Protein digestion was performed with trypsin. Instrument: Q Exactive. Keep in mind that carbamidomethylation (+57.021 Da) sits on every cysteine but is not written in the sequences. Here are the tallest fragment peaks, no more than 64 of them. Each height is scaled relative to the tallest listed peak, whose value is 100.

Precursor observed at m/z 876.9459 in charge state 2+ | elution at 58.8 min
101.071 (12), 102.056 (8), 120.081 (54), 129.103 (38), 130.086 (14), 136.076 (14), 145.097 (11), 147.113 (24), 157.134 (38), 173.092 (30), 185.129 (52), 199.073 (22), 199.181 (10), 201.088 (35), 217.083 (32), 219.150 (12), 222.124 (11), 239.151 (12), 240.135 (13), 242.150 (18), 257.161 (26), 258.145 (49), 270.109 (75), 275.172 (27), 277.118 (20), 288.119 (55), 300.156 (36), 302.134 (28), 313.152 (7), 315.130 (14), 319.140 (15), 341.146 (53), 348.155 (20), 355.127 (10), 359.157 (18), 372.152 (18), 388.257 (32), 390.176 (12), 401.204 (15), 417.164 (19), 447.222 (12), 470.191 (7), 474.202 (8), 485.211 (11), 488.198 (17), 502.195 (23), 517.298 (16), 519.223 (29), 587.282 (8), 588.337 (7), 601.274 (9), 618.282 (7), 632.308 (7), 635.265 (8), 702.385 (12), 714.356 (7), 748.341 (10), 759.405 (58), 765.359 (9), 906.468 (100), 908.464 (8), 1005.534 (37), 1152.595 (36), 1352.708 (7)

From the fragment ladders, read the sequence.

The precursor has m/z 876.9459 and charge 2+, which gives a neutral mass of 1751.877 Da.

The y ladder begins at 19.018 (water plus a proton) and is read from the C-terminus:
y1 147.113: +128.095 = K
y2 275.172: +128.059 = Q
y3 388.257: +113.085 = L/I
y4 517.298: +129.041 = E
y5 588.337: +71.039 = A
y6 702.385: +114.048 = N
y7 759.405: +57.020 = G
y8 906.468: +147.063 = F
y9 1005.534: +99.066 = V
y10 1152.595: +147.061 = F
How far from the last y ion to MH+? 600.29 = an unresolved gap

b ladder, read from the N-terminal end, beginning with a proton (1.007):
b2 185.129: +184.122 = maybe A + L/I; order not shown
b3 300.156: +115.027 = D
b4 401.204: +101.048 = T
b6 601.274: +200.070 = maybe A + E; order not shown
b7 748.341: +147.067 = F

These steps get as far as (184.122 Da)DT(200.070 Da)FVFGNAELQK, leaving the gaps open. L is written for L/I.

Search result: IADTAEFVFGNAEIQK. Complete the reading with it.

- IA: calculated 184.121, observed 184.122
- AE: calculated 200.080, observed 200.070
Its calculated mass is 1751.873 Da, and the precursor gives 1751.877.

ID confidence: 99%
Marked peaks: 147.113 y1 +K, 275.172 y2 +Q, 388.257 y3 +I, 517.298 y4 +E, 588.337 y5 +A, 702.385 y6 +N, 759.405 y7 +G, 906.468 y8 +F, 1005.534 y9 +V, 1152.595 y10 +F, 1352.708 y12 +AE, 185.129 b2 +IA, 300.156 b3 +D, 401.204 b4 +T, 601.274 b6 +AE, 748.341 b7 +F, 129.103 y1-H2O, 130.086 y1-NH3, 257.161 y2-H2O, 258.145 y2-NH3, 157.134 a2, 145.097 int TA-CO, 173.092 int TA, 199.073 int DT-H2O, 201.088 int AE, 217.083 int DT, 242.150 int IQ, 270.109 int ADT-H2O, 277.118 int EF, 288.119 int ADT, 302.134 int TAE, 315.130 int NAE, 319.140 int FGN, 348.155 int AEF, 359.157 int ADTA, 372.152 int GNAE, 390.176 int FGNA, 417.164 int DTAE, 447.222 int AEFV, 101.071 Imm-Q, 102.056 Imm-E, 120.081 Imm-F